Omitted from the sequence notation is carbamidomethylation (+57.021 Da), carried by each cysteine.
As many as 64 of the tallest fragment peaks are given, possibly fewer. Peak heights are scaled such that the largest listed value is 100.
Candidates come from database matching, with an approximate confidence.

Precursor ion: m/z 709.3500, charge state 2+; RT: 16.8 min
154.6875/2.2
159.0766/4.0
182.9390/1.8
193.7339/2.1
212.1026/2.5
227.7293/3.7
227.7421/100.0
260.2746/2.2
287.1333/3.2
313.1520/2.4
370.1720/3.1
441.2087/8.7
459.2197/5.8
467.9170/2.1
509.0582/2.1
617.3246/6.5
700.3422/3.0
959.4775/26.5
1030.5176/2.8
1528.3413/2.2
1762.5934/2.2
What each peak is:
  959.48 y10
  441.21 b5-H2O
  617.32 y6
  459.22 b5
  159.08 b2
  287.13 b3
  370.17 b4-H2O
  700.34 precursor-H2O 2+
  1030.52 y11
Proposed peptide: SAQTAPSSAPSTGQK 90%
Mods: none
Formula: C57H96N18O24
Theoretical neutral mass: 1416.6845 Da
Precursor mass error: +0.7 ppm
Cleavages seen: 5 of 14
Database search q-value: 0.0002
Precursor neutral mass: 1416.685 Da
Order taken from the database: S1-A2, P6-A9, P10-K15

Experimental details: Cleaved with trypsin. The technique used to fragment the peptides was HCD.